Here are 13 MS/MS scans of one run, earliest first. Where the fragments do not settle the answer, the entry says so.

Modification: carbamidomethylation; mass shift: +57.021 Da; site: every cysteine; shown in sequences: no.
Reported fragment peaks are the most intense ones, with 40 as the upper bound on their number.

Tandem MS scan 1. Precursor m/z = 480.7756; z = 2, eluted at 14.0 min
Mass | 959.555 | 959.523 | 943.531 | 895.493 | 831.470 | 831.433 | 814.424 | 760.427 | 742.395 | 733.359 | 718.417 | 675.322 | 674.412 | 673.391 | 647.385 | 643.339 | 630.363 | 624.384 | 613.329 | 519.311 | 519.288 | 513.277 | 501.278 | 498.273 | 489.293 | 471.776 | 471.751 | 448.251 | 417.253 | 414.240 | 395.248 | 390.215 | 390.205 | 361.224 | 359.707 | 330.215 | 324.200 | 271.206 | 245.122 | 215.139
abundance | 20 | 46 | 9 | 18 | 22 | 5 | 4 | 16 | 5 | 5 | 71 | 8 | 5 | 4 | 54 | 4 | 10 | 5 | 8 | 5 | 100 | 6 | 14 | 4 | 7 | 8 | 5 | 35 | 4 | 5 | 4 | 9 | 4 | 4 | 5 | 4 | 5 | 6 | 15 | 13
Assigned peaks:
361.224,y3
448.251,y4
519.288,y5
647.385,y6
324.200,y6²⁺
718.417,y7
245.122,y2-NH3
501.278,y5-H2O
630.363,y6-NH3
215.139,a2
471.776,precursor-H2O²⁺
Peptide: ELAKASVSR
Confidence: near certain
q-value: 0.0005
Protein's organism: Escherichia coli
Precursor neutral mass: 959.537 Da

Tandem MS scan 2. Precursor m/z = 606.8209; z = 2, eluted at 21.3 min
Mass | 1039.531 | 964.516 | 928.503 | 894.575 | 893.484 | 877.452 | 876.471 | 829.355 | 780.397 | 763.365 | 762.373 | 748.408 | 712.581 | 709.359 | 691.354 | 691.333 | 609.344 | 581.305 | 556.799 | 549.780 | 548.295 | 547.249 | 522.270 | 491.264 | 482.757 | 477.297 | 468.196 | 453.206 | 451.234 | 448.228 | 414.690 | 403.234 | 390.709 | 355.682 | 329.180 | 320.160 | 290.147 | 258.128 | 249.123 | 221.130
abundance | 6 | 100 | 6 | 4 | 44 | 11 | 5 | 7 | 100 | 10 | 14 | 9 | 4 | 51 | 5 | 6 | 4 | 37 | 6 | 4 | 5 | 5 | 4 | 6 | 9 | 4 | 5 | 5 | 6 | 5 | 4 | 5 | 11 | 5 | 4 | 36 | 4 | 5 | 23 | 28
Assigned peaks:
290.147,y2
453.206,y3
581.305,y4
709.359,y5
780.397,y6
390.709,y6²⁺
893.484,y7
964.516,y8
482.757,y8²⁺
249.123,b2
320.160,b3
691.354,y5-H2O
763.365,y6-NH3
876.471,y7-NH3
221.130,a2
403.234,int FALA
Peptide: TFALAQKYDR
Confidence: near certain
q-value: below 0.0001
Protein's organism: Escherichia coli
Precursor neutral mass: 1211.627 Da

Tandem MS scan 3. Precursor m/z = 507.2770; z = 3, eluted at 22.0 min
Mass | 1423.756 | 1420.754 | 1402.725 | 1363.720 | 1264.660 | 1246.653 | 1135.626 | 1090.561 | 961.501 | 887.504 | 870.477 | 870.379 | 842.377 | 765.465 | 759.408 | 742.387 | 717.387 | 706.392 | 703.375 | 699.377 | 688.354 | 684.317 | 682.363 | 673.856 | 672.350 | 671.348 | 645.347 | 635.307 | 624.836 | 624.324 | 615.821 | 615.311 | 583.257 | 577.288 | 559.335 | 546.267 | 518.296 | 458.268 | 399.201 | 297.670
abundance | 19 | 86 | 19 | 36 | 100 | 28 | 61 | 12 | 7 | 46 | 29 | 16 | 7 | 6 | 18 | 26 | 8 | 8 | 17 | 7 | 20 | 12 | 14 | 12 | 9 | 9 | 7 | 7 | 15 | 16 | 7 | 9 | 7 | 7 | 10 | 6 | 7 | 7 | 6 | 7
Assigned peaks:
559.335,y4
759.408,y6
887.504,y7
1135.626,y9
1264.660,y10
1363.720,y11
682.363,y11²⁺
1420.754,y12
961.501,b9
671.348,y5-NH3
742.387,y6-NH3
870.477,y7-NH3
1246.653,y10-H2O
624.324,y10-NH3²⁺
673.856,y11-NH3²⁺
1402.725,y12-H2O
615.311,b6-H2O
Peptide: VGVETFKAEVERR
Confidence: near certain
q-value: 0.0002
Protein's organism: Escherichia coli
Precursor neutral mass: 1518.809 Da

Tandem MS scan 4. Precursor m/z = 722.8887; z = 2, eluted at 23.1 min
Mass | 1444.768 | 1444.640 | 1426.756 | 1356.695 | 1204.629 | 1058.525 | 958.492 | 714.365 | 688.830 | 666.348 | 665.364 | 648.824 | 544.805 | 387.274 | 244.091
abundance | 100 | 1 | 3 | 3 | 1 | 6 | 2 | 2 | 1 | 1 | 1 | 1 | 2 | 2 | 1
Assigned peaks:
387.274,y3
544.805,y9²⁺
666.348,y11²⁺
1058.525,b9
958.492,y8-NH3
714.365,precursor-NH3²⁺
1444.768,precursor
Peptide: IQDLTERSDVLR
Confidence: very likely
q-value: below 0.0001
Protein's organism: Escherichia coli
Precursor neutral mass: 1443.763 Da

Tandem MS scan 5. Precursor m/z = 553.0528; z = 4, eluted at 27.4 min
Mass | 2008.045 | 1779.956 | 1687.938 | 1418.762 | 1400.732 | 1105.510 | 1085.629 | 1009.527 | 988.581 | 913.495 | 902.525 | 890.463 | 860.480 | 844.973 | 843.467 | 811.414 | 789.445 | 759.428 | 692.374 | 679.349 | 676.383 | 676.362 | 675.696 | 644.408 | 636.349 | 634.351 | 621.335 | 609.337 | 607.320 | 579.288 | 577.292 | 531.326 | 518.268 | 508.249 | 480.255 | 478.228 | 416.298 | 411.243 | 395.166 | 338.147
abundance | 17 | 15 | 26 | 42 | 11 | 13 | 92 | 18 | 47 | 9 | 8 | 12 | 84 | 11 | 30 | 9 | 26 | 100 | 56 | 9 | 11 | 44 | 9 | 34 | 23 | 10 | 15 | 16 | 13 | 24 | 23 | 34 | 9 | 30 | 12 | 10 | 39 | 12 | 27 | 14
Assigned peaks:
416.298,y3
531.326,y4
644.408,y5
759.428,y6
860.480,y7
988.581,y8
1085.629,y9
636.349,y11²⁺
1418.762,y12
1687.938,y15
675.696,y18³⁺
579.288,b6
692.374,b7
2008.045,y18-NH3
1009.527,b19-NH3²⁺
338.147,int AEH
395.166,int AEHG
Peptide: ALAEHGIVFGEPKTDIDKIR
Confidence: near certain
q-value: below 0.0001
Protein's organism: Escherichia coli
Precursor neutral mass: 2208.182 Da

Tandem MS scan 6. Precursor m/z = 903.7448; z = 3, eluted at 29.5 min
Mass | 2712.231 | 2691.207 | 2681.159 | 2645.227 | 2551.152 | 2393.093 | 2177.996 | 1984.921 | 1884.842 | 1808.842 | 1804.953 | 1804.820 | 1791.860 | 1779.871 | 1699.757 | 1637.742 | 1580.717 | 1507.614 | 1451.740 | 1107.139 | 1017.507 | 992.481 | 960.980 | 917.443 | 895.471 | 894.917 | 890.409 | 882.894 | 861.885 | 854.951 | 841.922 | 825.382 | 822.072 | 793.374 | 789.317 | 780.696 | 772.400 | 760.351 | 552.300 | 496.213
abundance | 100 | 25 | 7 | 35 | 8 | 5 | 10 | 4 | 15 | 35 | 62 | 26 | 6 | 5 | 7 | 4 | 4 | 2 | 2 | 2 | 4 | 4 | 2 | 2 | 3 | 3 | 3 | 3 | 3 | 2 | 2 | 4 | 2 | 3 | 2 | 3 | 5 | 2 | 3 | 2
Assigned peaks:
1884.842,y16
2177.996,y19
2393.093,y22
2551.152,y24
825.382,b10
Peptide: TGSAGGTGHVVEFCGEAIRDLSM(ox)EGR
Confidence: toss-up
Precursor neutral mass: 2708.213 Da

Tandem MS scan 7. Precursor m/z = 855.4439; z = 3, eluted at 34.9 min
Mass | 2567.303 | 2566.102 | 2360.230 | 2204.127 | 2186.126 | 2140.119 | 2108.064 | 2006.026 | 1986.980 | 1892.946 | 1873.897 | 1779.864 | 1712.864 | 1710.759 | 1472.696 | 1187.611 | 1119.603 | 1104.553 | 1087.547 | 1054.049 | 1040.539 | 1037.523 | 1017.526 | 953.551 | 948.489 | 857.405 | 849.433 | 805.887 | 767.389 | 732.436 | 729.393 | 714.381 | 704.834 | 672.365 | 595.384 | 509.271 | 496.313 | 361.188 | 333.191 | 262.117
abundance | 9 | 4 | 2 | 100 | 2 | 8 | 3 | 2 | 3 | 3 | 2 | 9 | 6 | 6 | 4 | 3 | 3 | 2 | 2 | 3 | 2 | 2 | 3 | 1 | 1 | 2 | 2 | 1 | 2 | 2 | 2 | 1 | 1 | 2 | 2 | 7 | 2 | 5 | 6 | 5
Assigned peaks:
1017.526,y10
509.271,y10²⁺
1472.696,y14
1779.864,y17
1892.946,y18
2006.026,y19
1054.049,y20²⁺
2204.127,y21
2360.230,y23
262.117,b3
361.188,b4
672.365,b7
2140.119,y21-CH4SO
2186.126,y21-H2O
333.191,a4
849.433,precursor-H2O³⁺
496.313,int PTLIA
Peptide: GFGVPTLIAVHPENDPKGEGM(ox)AIAK
Confidence: very likely
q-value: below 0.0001
Protein's organism: Escherichia coli
Precursor neutral mass: 2563.310 Da

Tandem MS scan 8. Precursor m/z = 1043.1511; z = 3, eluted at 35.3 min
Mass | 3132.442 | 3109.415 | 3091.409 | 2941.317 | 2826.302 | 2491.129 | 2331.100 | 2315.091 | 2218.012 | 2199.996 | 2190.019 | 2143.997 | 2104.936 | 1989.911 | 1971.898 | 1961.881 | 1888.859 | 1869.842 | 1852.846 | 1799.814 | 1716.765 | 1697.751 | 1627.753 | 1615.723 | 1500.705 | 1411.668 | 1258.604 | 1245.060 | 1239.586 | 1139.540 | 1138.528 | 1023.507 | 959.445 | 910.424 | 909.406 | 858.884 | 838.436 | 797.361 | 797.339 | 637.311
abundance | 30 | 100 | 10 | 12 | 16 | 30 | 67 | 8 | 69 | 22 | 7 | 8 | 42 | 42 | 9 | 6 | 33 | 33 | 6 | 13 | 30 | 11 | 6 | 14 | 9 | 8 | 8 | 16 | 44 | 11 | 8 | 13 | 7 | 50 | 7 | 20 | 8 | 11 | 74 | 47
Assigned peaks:
637.311,y5
797.339,y6
910.424,y7
1023.507,y8
1138.528,y9
1239.586,y10
1411.668,y12
1627.753,y14
1869.842,y18
2826.302,y26
2941.317,y27
838.436,b8
1258.604,b11
1500.705,b15
1615.723,b16
1716.765,b17
858.884,b17²⁺
909.406,b18²⁺
1888.859,b19
1989.911,b20
2104.936,b21
2218.012,b22
2331.100,b23
2491.129,b24
1799.814,b18-H2O
1971.898,b20-H2O
2199.996,b22-H2O
2190.019,a22
Peptide: SVDPSRPVQYEGGGADTTATDIICPMYAR
Confidence: near certain
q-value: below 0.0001
Protein's organism: Escherichia coli
Precursor neutral mass: 3126.431 Da

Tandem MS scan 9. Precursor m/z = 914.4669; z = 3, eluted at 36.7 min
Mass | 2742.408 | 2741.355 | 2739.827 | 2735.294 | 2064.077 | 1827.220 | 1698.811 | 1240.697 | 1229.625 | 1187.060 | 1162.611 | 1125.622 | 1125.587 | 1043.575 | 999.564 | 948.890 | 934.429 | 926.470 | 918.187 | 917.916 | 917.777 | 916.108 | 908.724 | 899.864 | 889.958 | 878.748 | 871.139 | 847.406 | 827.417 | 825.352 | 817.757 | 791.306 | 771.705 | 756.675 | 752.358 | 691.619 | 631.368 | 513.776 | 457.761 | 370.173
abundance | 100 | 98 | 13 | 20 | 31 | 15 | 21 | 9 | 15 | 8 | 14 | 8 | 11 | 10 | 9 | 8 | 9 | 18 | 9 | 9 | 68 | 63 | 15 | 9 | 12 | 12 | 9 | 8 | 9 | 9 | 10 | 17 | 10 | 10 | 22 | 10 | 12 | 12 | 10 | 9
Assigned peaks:
631.368,y6
457.761,y9²⁺
1043.575,y10
1229.625,y12
752.358,y14²⁺
513.776,b9²⁺
1125.622,b10
1698.811,b15
Peptide: AM(ox)EAPLRQIVLNCGEEPSVVANTVK
Confidence: very likely
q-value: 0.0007
Protein's organism: Escherichia coli
Precursor neutral mass: 2740.379 Da

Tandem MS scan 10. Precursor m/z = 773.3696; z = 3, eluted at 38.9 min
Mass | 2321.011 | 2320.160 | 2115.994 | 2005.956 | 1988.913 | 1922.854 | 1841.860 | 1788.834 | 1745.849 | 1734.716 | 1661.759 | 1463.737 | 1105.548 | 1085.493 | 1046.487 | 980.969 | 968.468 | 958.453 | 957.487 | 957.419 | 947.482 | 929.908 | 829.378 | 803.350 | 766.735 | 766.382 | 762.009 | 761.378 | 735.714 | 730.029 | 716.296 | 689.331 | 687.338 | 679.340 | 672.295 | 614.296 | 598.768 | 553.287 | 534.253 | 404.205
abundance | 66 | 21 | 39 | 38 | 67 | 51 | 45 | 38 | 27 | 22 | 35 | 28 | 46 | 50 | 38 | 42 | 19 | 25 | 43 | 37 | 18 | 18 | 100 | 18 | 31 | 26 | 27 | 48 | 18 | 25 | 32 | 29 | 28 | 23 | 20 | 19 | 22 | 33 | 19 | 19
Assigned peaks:
716.296,y6
829.378,y7
957.419,y8
1085.493,y9
687.338,b6
1105.548,b10
553.287,b10²⁺
534.253,y9-H2O²⁺
598.768,y10-NH3²⁺
672.295,y11-NH3²⁺
Peptide: NLDDKTIASFQQQLSDM(ox)GYK
Confidence: very likely
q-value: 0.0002
Protein's organism: Escherichia coli
Precursor neutral mass: 2317.087 Da

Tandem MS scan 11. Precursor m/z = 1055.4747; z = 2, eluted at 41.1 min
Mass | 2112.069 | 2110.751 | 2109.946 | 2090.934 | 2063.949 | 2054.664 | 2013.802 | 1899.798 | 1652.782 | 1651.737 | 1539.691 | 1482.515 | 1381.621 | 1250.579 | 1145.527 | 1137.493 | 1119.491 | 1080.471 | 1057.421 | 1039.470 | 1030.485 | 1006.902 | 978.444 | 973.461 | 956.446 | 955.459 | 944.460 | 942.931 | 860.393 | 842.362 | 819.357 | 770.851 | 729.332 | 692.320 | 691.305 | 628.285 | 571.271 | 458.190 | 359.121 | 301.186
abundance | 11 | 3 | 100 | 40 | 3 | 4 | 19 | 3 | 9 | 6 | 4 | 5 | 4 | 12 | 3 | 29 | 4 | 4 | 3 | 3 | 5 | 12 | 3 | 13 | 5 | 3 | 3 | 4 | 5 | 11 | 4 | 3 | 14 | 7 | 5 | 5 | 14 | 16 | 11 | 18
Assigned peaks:
301.186,y3
691.305,y7
819.357,y8
1080.471,y10
1137.493,y11
1250.579,y12
1381.621,y13
1539.691,y15
1652.782,y16
359.121,b3
458.190,b4
571.271,b5
628.285,b6
729.332,b7
860.393,b8
973.461,b9
1030.485,b10
1119.491,y11-H2O
842.362,b8-H2O
955.459,b9-H2O
956.446,b9-NH3
2109.946,precursor
Peptide: DNEVLGTMIGNFQGEGM(ox)PGK
Confidence: near certain
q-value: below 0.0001
Protein's organism: Escherichia coli
Precursor neutral mass: 2108.935 Da

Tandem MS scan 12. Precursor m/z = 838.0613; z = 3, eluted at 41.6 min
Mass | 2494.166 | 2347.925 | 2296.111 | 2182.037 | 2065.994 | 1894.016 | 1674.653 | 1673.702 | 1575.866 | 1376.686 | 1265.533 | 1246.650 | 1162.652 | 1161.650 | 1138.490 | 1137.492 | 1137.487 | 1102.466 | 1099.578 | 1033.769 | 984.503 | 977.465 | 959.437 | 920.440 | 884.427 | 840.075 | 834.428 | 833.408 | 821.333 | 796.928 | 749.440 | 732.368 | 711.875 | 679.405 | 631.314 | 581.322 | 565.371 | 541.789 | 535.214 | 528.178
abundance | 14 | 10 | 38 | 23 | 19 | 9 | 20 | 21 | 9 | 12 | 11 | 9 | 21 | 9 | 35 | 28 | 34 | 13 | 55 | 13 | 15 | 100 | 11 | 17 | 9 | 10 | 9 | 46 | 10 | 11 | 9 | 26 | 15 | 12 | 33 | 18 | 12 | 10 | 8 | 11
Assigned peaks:
631.314,y5
732.368,y6
833.408,y7
920.440,y8
977.465,y9
1137.492,y10
565.371,b5
679.405,b6
1099.578,b10
1246.650,b11
1138.490,y10+i
Peptide: IPLLQNGTFDFECGSTTNNVER
Confidence: very likely
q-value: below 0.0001
Protein's organism: Escherichia coli
Precursor neutral mass: 2511.162 Da

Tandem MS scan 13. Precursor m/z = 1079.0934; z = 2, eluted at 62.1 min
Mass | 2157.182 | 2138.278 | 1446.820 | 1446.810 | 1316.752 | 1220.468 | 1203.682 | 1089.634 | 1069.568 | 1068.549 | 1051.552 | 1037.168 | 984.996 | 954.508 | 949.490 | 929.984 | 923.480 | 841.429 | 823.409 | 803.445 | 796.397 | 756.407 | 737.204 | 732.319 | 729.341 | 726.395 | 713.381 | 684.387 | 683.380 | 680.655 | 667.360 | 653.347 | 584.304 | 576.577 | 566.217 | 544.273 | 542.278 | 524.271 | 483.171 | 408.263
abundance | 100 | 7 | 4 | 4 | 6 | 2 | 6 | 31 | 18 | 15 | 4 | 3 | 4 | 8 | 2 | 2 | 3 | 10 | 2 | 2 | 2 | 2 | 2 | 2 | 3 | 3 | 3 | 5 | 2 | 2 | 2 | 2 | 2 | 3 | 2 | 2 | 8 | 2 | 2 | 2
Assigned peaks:
1089.634,y9
1316.752,y11
542.278,b5
841.429,b8
954.508,b9
1068.549,b10
524.271,b5-H2O
823.409,b8-H2O
2157.182,precursor
Peptide: LGIEEGIELNPPLFDLFLK
Confidence: toss-up
Precursor neutral mass: 2156.172 Da

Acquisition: Organisms in this study: Saccharomyces cerevisiae and Escherichia coli str. K-12 substr. W3110. Sample details: extract: newly synthesised protein eluate (amino acid-blocked streptavidin beads). The peptides result from digestion with trypsin. Acquisition instrument: Bruker Daltonics timsTOF series.